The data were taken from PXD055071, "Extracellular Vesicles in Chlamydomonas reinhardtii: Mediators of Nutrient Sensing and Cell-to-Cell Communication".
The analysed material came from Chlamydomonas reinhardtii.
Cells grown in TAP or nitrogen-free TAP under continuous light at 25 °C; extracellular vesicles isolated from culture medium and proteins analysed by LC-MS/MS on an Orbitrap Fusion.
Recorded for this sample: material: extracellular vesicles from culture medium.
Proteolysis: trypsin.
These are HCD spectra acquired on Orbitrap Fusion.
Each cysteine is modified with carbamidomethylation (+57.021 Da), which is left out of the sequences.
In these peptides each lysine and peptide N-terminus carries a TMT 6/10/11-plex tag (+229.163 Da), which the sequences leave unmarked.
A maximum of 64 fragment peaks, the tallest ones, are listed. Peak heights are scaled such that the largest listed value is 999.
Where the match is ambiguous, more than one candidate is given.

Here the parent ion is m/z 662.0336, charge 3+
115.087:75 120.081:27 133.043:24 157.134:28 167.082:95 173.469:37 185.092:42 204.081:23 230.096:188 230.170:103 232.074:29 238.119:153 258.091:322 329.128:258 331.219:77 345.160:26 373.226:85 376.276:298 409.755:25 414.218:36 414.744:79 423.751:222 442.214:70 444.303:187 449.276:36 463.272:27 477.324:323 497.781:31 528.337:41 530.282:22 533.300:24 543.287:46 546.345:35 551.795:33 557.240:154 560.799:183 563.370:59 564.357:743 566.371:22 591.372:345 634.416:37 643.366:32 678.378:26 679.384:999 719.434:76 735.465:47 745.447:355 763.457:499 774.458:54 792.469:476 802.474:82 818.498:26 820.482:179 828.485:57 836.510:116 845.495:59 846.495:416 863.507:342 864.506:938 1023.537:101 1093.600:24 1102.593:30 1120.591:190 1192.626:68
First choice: TLFATTPCALDSTK - secure
Mods: only the fixed ones | Formula: C82[13C]8H148N18[15N]2O27S | Calculated monoisotopic mass: 1983.0753 Da | Error: +1.9 ppm | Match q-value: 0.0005 | Observed mass: 1983.079 Da | Stretches of unproven order: A4-T5
Matched peaks:
376.276	y1
477.324	y2
564.357	y3
679.384	y4
792.469	y5
863.507	y6
1023.537	y7
1120.591	y8
560.799	y8^2
331.219	b1
444.303	b2
591.372	b3
763.457	b5
864.506	b6
1192.626	b9
546.345	y3-H2O
774.458	y5-H2O
845.495	y6-H2O
551.795	y8-H2O^2
745.447	b5-H2O
846.495	b6-H2O
735.465	a5
836.510	a6
204.081	int CA-CO
230.096	int PC-CO
232.074	int CA
258.091	int PC
329.128	int PCA
345.160	int CAL
442.214	int PCAL
557.240	int PCALD
120.081	Imm-F
133.043	Imm-C(cam)
230.170	tag ion